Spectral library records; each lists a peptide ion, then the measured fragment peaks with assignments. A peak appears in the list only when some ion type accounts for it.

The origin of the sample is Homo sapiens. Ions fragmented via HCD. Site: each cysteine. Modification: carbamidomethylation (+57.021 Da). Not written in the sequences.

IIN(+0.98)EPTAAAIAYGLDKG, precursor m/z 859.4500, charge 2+
199.180 100 a2
227.175 31 b2
319.161 14 y3
342.201 66 b3
358.158 13 internal IN(+0.98)E
489.267 33 y5
624.332 25 y13++
652.336 28 y6
723.371 69 y7
907.489 29 y9
1247.659 96 y13
1491.726 30 y15
Probability: 0.99

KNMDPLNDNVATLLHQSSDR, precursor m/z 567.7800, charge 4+
187.144 13 internal TL-CO
215.140 6 internal TL
230.078 5 internal ND
293.638 7 b5++
365.167 14 y6++
421.711 7 y7++
464.211 5 y4
471.205 5 b4-H2O
478.250 4 y8++
489.214 15 b4
513.227 5 b9-NH3++
528.776 24 y9++
555.293 6 y10-H2O++
564.294 100 y10++
586.266 28 b5
613.830 18 y11++
670.850 19 y12++
699.352 20 b6
728.365 20 y13++
729.335 8 y6
776.873 16 y14-NH3++
785.387 33 y14++
928.420 5 b8
1042.462 18 b9
Probability: 0.99

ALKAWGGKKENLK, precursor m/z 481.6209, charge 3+
101.108 2 immonium K
102.055 5 immonium E
129.102 100 y1-H2O
130.086 12 y1-NH3
147.113 16 y1
157.133 48 a2
159.092 6 immonium W
185.128 5 b2
186.123 2 internal GK
200.139 4 internal KA
228.134 4 internal NL
230.128 5 internal AW-CO
242.186 2 y2-H2O
258.124 4 internal AW
260.196 2 y2
374.240 2 y3
384.260 4 b4
420.246 4 y11+++
437.261 6 y8++
457.939 2 y12+++
503.284 2 y4
521.290 2 y9-H2O++
530.302 16 y9++
556.817 8 y10-H2O++
557.308 5 y10-NH3++
565.819 25 y10++
620.857 5 y11-H2O++
629.866 21 y11++
686.404 2 y12++
873.515 10 y8
1059.591 2 y9
Probability: 0.99

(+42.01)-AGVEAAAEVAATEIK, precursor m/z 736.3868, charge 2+
102.055 15 immonium E
129.102 52 y1-H2O
130.086 19 y1-NH3
147.112 24 y1
157.097 13 internal GV
171.076 10 b2
201.086 6 internal EA
201.123 7 internal VE-CO
229.117 8 internal VE
242.149 73 a3
260.196 17 y2
270.144 100 b3
272.124 5 internal EAA
286.139 10 internal GVE
300.154 3 internal VEA
357.176 8 internal GVEA
371.191 3 a4
371.228 7 y3-H2O
389.239 9 y3
399.186 76 b4
442.229 5 a5
470.223 61 b5
490.285 18 y4
541.260 44 b6
561.323 21 y5
612.296 15 b7
632.360 28 y6
731.427 25 y7
741.339 12 b8
840.406 7 b9
860.470 29 y8
911.441 5 b10
931.507 46 y9
1002.542 33 y10
1055.578 7 y11-H2O
1073.581 31 y11
1184.603 3 y12-H2O
1202.624 30 y12
Probability: 0.99

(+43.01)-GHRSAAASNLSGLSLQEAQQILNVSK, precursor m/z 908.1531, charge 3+
101.071 56 immonium Q
129.102 32 y1-H2O
130.086 14 y1-NH3
147.112 50 y1
230.113 52 internal SAA
234.145 100 y2
329.180 25 internal SLQ
333.211 36 y3
439.201 16 b9-H2O++
447.257 73 y4
504.743 27 b10++
560.340 45 y5
623.286 24 b6
633.314 15 b13++
667.821 15 b14-H2O++
673.423 16 y6
694.325 33 b7
895.395 15 b9
902.476 15 p-NH3+++
1000.575 49 y9
1008.494 33 b10
1129.628 43 y10
1152.531 15 b12
1257.673 52 y11
Probability: 0.90